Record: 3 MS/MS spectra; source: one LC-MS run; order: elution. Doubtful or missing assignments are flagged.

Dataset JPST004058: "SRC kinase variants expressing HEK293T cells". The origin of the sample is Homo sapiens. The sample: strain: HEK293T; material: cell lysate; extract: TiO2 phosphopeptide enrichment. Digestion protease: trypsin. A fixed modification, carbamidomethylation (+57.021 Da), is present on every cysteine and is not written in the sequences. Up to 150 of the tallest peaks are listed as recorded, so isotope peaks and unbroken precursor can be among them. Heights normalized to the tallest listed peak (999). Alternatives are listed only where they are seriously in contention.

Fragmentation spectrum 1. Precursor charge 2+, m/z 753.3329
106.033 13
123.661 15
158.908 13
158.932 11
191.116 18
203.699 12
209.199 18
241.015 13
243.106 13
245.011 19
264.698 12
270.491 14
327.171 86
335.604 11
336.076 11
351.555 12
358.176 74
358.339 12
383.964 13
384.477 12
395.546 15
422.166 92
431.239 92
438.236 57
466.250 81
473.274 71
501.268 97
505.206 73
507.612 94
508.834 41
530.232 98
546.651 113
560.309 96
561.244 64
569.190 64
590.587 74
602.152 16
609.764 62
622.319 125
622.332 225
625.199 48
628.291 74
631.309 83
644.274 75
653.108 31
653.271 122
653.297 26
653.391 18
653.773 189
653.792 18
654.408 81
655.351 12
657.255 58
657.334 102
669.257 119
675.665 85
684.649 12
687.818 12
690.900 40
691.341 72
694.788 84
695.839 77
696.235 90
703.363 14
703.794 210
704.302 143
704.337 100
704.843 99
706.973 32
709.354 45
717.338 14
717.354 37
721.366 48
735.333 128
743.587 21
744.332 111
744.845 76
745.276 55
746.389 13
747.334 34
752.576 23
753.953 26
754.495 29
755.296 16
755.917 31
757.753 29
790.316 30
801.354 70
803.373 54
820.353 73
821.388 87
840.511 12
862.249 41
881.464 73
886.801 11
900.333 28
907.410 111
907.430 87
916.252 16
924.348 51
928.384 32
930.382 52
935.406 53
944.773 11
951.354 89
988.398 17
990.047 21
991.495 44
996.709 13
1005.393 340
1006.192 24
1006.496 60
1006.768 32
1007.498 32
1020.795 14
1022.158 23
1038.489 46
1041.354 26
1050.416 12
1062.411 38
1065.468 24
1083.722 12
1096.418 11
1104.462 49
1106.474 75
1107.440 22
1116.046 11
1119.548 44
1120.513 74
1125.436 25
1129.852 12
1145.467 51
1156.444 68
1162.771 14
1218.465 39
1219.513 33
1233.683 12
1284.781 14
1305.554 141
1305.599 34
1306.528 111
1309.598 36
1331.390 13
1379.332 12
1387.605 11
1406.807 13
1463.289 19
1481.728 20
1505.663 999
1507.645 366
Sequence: VTSGGVS[Phospho]ESPSGFSK
P(correct): 50%
Other contenders: VTSGGVSES[Phospho]PSGFSK, probability 50%
Assignments, taking the likeliest candidate: 327.171 is b_4-H2O, 438.236 is y_4, 473.274 is a_6, 501.268 is b_6, 609.764 is y_12++, 622.319 is y_6, 644.274 is y_13-H2O++, 653.271 is y_13++, 653.773 is y_13++ isotope, 691.341 is y_7-H2O, 694.788 is y_14-H2O++, 703.794 is y_14++, 704.302 is y_14++ isotope, 704.337 is precursor-H3PO4++, 704.843 is precursor-H3PO4++ isotope, 709.354 is y_7, 744.332 is precursor-H2O++, 907.410 is y_9-H3PO4, 1005.393 is y_9, 1006.496 is y_10-H3PO4, 1007.498 is y_10-H3PO4 isotope, 1050.416 is b_11-H2O, 1104.462 is y_10, 1107.440 is b_12-H2O, 1120.513 is y_12-H3PO4, 1125.436 is b_12, 1305.554 is y_13, 1505.663 is precursor

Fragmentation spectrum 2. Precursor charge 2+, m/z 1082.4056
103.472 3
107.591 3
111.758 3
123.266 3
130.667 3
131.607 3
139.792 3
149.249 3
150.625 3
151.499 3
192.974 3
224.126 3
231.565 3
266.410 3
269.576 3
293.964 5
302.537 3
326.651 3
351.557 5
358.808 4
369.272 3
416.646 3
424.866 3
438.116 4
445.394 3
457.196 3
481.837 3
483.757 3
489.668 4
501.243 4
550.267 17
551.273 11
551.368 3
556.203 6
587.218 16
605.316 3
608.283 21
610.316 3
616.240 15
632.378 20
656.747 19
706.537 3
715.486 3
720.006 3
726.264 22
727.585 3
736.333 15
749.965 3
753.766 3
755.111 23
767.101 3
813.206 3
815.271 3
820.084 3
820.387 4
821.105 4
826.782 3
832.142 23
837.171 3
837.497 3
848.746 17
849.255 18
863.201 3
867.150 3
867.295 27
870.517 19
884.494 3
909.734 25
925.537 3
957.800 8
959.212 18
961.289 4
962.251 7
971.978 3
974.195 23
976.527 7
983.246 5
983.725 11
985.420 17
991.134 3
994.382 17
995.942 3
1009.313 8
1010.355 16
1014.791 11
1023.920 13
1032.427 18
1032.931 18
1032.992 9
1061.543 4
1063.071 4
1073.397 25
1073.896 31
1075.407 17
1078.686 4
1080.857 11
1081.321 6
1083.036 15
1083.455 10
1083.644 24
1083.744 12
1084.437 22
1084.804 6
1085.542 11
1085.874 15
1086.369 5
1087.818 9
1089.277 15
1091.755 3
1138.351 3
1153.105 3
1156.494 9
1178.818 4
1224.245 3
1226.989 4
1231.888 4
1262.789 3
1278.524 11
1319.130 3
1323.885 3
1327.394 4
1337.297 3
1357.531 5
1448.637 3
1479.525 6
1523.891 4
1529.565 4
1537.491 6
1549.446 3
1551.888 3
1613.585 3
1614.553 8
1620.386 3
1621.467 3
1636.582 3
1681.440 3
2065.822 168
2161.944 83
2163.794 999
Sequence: RVSSS[Phospho]ESDFS[Phospho]DAEGGMQSK
P(correct): 15%
Other contenders: RVSSSES[Phospho]DFS[Phospho]DAEGGMQSK, probability 15%; RVS[Phospho]SSESDFS[Phospho]DAEGGMQSK, probability 15%; RVSS[Phospho]SESDFS[Phospho]DAEGGMQSK, probability 15%
Assignments, taking the likeliest candidate: 550.267 is y_5, 551.273 is y_5 isotope, 736.333 is y_7, 1073.397 is precursor-H2O++, 1073.896 is precursor-H2O++ isotope, 1075.407 is b_9, 1614.553 is b_14, 1636.582 is y_15-H3PO4, 2163.794 is precursor

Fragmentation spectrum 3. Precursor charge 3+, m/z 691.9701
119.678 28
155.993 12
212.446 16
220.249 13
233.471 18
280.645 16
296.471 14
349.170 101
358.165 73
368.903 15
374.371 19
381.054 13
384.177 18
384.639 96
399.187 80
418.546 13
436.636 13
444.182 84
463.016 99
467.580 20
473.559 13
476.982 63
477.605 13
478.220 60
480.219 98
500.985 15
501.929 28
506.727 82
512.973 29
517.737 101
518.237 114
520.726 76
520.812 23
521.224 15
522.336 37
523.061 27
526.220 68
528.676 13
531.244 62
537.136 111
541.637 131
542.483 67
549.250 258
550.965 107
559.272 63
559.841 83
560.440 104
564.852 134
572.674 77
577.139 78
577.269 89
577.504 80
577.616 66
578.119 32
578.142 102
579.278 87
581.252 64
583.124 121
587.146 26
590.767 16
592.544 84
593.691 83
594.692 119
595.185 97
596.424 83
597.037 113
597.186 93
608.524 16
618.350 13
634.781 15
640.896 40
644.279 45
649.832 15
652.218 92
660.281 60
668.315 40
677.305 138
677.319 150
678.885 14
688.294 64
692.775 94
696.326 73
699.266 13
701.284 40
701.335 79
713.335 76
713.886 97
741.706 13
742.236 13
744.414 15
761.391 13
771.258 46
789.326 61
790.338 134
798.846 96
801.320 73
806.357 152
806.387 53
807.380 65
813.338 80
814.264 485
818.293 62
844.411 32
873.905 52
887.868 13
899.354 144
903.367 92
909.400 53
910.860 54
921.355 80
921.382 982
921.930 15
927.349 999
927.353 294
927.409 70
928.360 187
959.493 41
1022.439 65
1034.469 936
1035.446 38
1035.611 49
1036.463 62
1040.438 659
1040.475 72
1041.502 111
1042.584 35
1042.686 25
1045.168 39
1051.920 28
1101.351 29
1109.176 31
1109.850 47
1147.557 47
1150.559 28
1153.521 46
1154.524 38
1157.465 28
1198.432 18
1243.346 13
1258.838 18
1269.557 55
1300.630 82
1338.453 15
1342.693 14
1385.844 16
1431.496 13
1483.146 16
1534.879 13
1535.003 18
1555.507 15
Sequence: [Gln->pyro-Glu]-QDTKY[Phospho]DLILDEQAEDSK
P(correct): 99%
Assignments: 349.170 is y_3, 358.165 is int LDE, 478.220 is y_4, 517.737 is y_9++, 518.237 is y_9++ isotope, 520.726 is b_8++, 521.224 is b_8++ isotope, 531.244 is y_5-H2O, 549.250 is y_5, 577.269 is b_9++, 634.781 is b_10++, 660.281 is y_6-NH3, 677.305 is y_6, 789.326 is y_7-NH3, 790.338 is b_13-NH3++, 798.846 is b_13++, 801.320 is y_13-NH3++, 806.357 is y_7, 814.264 is b_6, 873.905 is y_14++, 899.354 is a_7, 903.367 is y_8-H2O, 921.382 is y_8, 927.349 is b_7, 928.360 is b_7 isotope, 1022.439 is b_8-H2O, 1034.469 is y_9, 1040.438 is b_8, 1147.557 is y_10, 1153.521 is b_9, 1154.524 is b_9 isotope